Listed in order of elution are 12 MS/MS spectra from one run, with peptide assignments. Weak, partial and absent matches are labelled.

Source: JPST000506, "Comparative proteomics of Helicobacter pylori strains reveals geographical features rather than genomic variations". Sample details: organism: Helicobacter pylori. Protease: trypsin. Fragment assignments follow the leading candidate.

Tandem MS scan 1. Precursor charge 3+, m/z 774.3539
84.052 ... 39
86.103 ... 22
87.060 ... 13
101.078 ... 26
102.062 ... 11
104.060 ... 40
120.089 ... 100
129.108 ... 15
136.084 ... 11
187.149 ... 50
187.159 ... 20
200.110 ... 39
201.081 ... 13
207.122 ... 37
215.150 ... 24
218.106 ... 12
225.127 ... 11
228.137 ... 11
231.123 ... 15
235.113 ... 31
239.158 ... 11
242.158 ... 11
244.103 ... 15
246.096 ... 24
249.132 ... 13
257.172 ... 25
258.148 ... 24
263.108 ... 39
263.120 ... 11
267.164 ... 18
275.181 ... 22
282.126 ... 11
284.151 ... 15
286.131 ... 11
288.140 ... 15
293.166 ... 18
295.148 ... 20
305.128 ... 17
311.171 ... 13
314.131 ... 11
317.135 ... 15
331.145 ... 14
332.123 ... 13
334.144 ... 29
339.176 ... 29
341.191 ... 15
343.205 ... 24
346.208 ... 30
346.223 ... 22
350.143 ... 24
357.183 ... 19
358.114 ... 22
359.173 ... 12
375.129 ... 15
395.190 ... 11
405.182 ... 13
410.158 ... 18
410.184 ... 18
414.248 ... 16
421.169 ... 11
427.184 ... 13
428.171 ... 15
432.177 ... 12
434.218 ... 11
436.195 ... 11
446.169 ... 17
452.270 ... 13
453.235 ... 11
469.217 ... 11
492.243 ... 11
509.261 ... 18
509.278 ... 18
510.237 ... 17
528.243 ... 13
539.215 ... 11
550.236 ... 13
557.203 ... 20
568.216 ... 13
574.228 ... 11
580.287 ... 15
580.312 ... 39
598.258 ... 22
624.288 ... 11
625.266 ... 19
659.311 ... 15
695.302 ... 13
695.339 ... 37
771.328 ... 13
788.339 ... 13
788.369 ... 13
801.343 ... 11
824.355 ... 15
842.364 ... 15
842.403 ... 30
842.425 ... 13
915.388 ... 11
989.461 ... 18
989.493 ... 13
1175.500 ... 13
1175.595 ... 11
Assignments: 346.208 y3 +AQK, 509.278 y4 +Y, 580.312 y5 +A, 343.205 b3 +TLQ, 659.311 b6 +AMN, 788.369 b7 +E, 258.148 y2-NH3, 492.243 y4-NH3, 528.243 b5-NH3, 771.328 b7-NH3
Potential peptides: {"TLQAMNELDMGEFFNAYAQK": "good"}
Molecular formula: C102H153N25O33S2; Bonds covered: 6 of 19; From protein: Urease accessory protein UreF (ureF, Q09065)

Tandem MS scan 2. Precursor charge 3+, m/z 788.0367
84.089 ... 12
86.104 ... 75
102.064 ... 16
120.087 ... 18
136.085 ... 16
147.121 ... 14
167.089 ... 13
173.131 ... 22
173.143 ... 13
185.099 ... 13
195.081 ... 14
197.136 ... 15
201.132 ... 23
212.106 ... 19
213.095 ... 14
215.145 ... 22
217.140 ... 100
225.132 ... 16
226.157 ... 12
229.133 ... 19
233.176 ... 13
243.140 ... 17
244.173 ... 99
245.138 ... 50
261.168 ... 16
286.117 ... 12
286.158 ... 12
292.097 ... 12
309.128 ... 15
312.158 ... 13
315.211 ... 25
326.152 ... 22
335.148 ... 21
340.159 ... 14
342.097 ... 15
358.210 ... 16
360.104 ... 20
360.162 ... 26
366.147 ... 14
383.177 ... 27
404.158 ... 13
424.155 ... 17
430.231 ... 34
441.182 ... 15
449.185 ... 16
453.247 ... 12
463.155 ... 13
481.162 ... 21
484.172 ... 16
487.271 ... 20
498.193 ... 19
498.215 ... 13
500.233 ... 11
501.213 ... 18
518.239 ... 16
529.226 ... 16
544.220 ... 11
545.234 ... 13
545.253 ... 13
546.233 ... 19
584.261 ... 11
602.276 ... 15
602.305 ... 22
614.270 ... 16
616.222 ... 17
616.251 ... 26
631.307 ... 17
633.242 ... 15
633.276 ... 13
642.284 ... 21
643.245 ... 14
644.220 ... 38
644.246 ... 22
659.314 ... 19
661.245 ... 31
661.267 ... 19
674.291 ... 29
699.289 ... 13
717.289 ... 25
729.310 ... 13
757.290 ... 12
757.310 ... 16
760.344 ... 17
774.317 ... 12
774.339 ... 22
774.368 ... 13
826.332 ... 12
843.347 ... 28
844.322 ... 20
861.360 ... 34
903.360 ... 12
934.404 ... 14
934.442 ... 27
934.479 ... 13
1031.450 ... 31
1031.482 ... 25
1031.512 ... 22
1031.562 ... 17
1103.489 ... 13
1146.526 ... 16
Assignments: 430.231 y4, 545.253 y5 +D, 674.291 y6 +E, 934.442 y8 +FL, 1031.512 y9 +P, 1146.526 y10 +D, 498.193 b5, 661.267 b6 +Y, 774.339 b7 +I, 861.360 b8 +S, 1103.489 b10 +LE, 481.162 b5-NH3, 643.245 b6-H2O, 644.220 b6-NH3, 757.310 b7-NH3, 843.347 b8-H2O
Potential peptides: {"DPNNGYISLEIDPFLEDDAPK": "firm"}
Molecular formula: C105H156N24O38; Bonds covered: 11 of 20; From protein: Transaldolase (tal, A0AAE7P948)

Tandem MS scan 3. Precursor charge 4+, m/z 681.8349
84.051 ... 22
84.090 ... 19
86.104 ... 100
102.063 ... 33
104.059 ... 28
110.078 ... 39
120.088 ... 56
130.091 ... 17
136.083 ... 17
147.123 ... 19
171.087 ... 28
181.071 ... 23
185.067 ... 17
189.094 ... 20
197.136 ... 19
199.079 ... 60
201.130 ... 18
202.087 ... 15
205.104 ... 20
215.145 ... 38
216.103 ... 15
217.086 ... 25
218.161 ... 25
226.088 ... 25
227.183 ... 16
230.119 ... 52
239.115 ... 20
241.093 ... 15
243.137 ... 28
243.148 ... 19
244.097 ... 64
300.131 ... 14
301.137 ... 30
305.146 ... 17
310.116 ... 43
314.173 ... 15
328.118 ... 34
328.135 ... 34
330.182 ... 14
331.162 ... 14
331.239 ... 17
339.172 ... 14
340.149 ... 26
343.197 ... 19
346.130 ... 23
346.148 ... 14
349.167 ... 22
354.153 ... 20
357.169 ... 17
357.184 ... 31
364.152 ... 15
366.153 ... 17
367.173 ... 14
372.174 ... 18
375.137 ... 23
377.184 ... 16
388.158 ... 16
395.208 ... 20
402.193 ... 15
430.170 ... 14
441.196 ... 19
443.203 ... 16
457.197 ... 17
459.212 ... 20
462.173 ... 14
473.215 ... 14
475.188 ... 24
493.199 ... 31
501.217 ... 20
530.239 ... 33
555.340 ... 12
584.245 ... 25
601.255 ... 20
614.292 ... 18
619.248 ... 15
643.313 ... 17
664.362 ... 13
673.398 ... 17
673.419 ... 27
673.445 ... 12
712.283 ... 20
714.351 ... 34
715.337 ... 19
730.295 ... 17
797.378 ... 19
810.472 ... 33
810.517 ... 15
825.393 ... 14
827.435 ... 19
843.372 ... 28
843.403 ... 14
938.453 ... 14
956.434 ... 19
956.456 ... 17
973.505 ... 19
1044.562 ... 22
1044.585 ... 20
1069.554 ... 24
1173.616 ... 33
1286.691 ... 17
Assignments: 331.239 y3 +LAK, 673.419 y6 +TQI, 810.472 y7 +H, 1044.585 y9 +AY, 1173.616 y10 +E, 1286.691 y11 +L, 217.086 b2 +ES, 346.130 b3 +E, 459.212 b4 +I, 555.340 y5-NH3, 328.118 b3-H2O, 441.196 b4-H2O
Potential peptides: {"ESEIFGSNSMNELLEAYHTQILAK": "good"}
Molecular formula: C119H186N30O41S; Bonds covered: 9 of 23

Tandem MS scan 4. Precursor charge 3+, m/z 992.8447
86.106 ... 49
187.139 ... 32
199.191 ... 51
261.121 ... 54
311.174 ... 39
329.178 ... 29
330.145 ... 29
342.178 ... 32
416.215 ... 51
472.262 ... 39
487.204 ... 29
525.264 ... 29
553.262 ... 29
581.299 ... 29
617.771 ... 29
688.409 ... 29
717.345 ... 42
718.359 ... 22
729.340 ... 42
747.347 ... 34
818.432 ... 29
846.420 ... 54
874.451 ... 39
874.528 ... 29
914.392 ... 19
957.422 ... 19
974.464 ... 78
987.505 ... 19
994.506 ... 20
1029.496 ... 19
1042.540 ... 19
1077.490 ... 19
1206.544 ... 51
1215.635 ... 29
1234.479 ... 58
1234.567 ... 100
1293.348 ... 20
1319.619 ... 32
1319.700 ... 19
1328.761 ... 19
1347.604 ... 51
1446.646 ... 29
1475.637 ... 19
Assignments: 688.409 y6, 1328.761 y12, 747.347 b7, 846.420 b8 +V, 974.464 b9 +Q, 553.262 b10 2+ +M, 1234.567 b11 +E, 617.771 b11 2+, 729.340 b7-H2O, 342.178 internal INN, 416.215 internal SVTQ
Potential peptides: {"IRSDMGSVQMELVTTINNISVTQVNVK": "good"}
Molecular formula: C125H218N36O43S2; Bonds covered: 7 of 26; From protein: Flagellin B (flaB, Q07911)

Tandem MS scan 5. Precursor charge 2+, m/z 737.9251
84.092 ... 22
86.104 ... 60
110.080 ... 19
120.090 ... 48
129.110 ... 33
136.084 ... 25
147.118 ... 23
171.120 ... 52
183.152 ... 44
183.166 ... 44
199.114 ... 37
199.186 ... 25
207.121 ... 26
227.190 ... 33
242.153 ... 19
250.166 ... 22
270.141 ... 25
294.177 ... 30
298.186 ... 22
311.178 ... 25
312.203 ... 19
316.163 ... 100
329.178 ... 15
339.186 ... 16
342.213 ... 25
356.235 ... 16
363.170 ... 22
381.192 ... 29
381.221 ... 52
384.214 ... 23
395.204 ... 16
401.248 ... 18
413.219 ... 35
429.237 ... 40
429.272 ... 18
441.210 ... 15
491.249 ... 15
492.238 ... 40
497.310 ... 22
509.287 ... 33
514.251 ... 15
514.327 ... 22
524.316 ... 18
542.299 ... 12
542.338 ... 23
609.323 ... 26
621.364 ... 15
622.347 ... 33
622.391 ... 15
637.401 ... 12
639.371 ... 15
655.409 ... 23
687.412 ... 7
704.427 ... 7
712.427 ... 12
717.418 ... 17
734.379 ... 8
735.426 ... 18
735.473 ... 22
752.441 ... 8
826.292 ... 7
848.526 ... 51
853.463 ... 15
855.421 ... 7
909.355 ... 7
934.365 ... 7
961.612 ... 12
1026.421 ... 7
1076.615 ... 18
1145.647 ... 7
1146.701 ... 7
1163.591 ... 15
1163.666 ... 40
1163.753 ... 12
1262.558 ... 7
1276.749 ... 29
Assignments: 294.177 y2 +FK, 381.221 y3 +S, 622.347 y5 +LQ, 735.426 y6 +L, 848.526 y7 +L, 961.612 y8 +L, 1076.615 y9 +D, 1163.666 y10 +S, 1276.749 y11 +L, 687.412 y12 2+ +P, 514.251 b5, 492.238 y4-NH3, 717.418 y6-H2O, 1145.647 y10-H2O, 609.323 b6-H2O, 429.237 internal LSDL, 639.371 internal PLSDLL
Potential peptides: {"TPLSDLLLLQSFK": "fair", "TPLSDILLLQSFK": "speculative"}
The sequence fits with Ile and with Leu.

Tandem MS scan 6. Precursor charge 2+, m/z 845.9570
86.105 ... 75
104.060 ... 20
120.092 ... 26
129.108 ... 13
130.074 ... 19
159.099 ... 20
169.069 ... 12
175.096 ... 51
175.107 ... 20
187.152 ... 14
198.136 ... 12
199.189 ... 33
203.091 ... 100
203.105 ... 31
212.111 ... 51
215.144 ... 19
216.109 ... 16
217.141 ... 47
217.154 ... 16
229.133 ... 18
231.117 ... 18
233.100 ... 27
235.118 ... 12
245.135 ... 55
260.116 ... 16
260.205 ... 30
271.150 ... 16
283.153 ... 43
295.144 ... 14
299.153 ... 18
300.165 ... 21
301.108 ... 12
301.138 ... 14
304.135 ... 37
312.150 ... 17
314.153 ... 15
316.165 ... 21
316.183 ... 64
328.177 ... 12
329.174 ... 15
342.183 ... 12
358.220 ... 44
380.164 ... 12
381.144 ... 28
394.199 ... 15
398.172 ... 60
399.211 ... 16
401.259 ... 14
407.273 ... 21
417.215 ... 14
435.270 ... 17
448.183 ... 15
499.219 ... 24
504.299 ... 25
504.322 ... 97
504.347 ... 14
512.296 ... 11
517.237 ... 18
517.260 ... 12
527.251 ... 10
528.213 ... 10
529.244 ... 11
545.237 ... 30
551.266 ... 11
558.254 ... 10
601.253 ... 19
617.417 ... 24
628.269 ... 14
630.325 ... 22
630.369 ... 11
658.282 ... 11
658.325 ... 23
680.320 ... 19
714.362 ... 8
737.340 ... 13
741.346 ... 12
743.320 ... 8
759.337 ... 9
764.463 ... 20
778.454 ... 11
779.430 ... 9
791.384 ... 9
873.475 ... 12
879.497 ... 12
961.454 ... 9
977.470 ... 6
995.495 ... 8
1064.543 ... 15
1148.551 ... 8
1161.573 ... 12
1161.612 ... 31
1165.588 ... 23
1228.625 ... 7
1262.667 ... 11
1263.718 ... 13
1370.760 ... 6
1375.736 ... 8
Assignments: 407.273 y3 +FLK, 504.322 y4 +P, 764.463 y6 +FL, 879.497 y7 +D, 1161.612 y10 +PNA, 1262.667 y11 +T, 1375.736 y12 +I, 316.165 b3 +MAI, 512.296 b5-H2O
Potential peptides: {"MAIITPNADFLPFLK": "good"}
Molecular formula: C81H127N17O20S; Bonds covered: 7 of 14

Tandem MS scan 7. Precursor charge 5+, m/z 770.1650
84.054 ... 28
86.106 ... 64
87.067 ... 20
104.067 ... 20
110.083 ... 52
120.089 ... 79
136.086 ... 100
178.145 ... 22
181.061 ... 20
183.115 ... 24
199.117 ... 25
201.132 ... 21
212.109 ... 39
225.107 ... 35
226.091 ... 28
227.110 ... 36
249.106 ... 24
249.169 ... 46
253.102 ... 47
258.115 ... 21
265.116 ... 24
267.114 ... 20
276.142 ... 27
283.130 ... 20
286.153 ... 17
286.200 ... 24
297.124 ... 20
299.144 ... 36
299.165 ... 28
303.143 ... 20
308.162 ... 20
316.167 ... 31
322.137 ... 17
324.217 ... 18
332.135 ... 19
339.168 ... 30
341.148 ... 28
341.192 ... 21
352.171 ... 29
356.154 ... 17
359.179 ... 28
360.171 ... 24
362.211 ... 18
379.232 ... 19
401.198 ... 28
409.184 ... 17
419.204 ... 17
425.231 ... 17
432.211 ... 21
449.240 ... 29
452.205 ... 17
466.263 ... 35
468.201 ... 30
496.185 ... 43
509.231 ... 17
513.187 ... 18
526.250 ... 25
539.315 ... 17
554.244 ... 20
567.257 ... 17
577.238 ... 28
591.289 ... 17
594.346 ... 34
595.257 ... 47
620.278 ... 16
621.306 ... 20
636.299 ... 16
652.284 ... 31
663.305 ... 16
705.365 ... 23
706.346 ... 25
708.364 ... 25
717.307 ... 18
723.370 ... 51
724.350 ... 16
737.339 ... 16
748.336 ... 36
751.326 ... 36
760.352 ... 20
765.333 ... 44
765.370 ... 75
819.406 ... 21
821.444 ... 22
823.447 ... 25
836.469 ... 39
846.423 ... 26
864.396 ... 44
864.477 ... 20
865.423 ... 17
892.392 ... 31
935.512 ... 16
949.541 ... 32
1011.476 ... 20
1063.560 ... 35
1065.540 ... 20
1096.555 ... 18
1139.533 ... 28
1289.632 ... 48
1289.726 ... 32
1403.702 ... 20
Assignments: 594.346 y4, 723.370 y5 +E, 836.469 y6 +I, 949.541 y7 +L, 1063.560 y8 +N, 1403.702 y11 +NPE, 636.299 b6, 765.333 b7 +E, 864.396 b8 +V, 1011.476 b9 +F, 1139.533 b10 +Q, 449.240 y3-NH3, 705.365 y5-H2O, 706.346 y5-NH3, 466.263 y7-H2O 2+, 748.336 b7-NH3, 846.423 b8-H2O
Potential peptides: {"IGVHDNEVFQTLYYEAMM(ox)TGQNPENLIEQYRK": "tentative", "IGVHDNEVFQTLYYEAM(ox)MTGQNPENLIEQYRK": "speculative"}
These differ only in where the modification sits.
From protein: Trigger factor (tig, P56420)

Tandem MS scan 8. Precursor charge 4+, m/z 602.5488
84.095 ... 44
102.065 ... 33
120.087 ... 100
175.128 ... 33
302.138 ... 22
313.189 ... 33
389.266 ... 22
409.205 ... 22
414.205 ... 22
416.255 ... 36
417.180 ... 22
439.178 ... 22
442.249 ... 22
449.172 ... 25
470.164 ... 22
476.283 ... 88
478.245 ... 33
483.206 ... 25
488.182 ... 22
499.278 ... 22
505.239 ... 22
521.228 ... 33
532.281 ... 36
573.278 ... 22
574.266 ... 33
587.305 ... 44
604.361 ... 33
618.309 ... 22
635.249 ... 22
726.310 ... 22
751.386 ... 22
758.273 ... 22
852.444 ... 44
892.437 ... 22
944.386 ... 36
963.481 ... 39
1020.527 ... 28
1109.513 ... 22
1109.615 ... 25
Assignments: 476.283 y4, 852.444 y7 +TFQ, 302.138 b3 +SVD, 449.172 b4 +M(ox), 944.386 b9, 587.305 y5-NH3, 963.481 y8-H2O, 1020.527 y9-H2O, 488.182 b5-H2O, 635.249 b6-H2O, 313.189 internal QLA
Potential peptides: {"SVDM(ox)GFFSGIQLAGETFQSTLR": "tentative"}

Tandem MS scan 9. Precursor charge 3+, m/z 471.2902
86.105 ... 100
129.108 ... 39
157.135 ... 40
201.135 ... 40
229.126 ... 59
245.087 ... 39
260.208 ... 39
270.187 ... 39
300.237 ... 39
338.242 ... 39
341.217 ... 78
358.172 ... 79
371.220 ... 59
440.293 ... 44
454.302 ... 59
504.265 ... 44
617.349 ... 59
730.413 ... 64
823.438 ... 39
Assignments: 504.265 y4, 617.349 y5 +L, 341.217 b4, 454.302 b5 +L, 157.135 a2
Potential peptides: {"AIVGLVEILDELK": "good"}
Molecular formula: C65H114N14O20; Bonds covered: 4 of 12; From protein: Adenosylmethionine-8-amino-7-oxononanoate aminotransferase (bioA, A0AAW9KP82)

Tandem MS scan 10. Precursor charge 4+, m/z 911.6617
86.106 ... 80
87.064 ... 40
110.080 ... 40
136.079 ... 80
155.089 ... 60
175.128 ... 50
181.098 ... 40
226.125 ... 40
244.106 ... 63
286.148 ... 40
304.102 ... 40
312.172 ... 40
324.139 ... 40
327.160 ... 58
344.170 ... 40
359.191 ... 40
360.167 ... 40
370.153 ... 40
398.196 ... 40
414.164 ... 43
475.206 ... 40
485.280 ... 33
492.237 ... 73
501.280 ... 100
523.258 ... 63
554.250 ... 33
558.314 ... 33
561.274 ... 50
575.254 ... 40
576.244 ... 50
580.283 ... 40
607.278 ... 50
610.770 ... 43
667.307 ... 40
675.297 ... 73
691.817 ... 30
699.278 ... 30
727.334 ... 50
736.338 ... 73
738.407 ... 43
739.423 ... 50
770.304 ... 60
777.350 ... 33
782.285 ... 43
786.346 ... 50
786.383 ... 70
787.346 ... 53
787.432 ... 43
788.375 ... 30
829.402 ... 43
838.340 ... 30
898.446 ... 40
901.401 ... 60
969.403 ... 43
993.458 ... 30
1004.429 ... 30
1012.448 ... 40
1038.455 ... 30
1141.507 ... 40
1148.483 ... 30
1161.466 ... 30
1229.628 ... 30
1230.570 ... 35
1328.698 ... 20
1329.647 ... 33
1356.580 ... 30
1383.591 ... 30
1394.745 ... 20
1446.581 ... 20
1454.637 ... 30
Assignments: 492.237 y3 +MWR, 607.278 y4 +D, 1012.448 y7 +EIY, 1141.507 y8 +E, 1356.580 y10 +NT, 901.401 y23 3+, 736.338 b13 2+, 344.170 y2-NH3, 475.206 y3-NH3, 1230.570 y21-H2O 2+, 575.254 b10-NH3 2+, 610.770 b11-NH3 2+, 1383.591 b12-NH3, 691.817 b12-H2O 2+, 1454.637 b13-NH3, 727.334 b13-H2O 2+, 777.350 b14-NH3 2+, 359.191 internal SISA
Potential peptides: {"QAYEEALHSHAYAVMVESISANTEEIYDMWR": "tentative"}

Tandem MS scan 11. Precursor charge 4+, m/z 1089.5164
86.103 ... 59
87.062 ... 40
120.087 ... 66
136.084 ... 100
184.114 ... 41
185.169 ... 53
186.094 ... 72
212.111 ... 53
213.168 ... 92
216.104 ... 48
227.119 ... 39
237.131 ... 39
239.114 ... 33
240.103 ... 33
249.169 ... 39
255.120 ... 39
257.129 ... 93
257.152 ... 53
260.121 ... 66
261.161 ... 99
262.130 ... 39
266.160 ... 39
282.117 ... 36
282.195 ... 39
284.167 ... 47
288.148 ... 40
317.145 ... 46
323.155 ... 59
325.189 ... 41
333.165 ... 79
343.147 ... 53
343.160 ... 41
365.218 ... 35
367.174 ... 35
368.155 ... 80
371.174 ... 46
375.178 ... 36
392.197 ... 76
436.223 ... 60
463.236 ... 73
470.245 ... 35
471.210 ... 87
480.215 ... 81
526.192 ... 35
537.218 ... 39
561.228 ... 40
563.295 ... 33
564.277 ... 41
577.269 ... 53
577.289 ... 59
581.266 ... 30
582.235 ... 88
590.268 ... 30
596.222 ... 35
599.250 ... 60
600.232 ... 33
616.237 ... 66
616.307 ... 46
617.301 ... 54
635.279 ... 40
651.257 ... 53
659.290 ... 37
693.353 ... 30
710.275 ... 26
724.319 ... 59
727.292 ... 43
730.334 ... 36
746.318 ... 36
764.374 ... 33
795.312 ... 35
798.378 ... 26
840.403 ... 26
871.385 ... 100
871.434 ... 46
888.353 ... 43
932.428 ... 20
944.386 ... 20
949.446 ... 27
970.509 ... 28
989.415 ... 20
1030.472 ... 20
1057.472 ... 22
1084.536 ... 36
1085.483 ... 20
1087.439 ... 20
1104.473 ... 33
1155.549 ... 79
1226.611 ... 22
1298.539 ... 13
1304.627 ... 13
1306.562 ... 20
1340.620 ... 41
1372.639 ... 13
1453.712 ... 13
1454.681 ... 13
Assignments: 261.161 y2 +NK, 392.197 y3 +M, 463.236 y4 +A, 577.269 y5 +N, 1084.536 y9, 1155.549 y10 +A, 1226.611 y11 +A, 1340.620 y12 +N, 1453.712 y13 +L, 1304.627 b13-H2O
Potential peptides: {"VLSTIGSQTNYGTNTNFPNMQQQLTYLNAANVFFNAMNK": "tentative"}

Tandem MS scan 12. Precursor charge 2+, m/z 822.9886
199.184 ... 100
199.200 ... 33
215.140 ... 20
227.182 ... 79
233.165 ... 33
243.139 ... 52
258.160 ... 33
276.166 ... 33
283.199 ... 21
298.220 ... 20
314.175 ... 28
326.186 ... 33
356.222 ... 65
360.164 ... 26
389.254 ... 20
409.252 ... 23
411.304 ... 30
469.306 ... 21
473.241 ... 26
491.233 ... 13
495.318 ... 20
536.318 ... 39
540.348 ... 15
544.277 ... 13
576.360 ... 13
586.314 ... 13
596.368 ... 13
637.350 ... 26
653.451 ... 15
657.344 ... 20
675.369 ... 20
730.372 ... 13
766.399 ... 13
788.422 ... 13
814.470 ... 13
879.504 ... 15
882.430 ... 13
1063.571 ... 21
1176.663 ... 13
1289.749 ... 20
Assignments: 536.318 y4, 637.350 y5 +T, 766.399 y6 +E, 1289.749 y11, 356.222 b3 +LLE, 469.306 b4 +L, 199.184 a2, 814.470 precursor-NH3 2+
Potential peptides: {"LLELLALLETFIEK": "good"}
Molecular formula: C79H133N15O22; Bonds covered: 5 of 13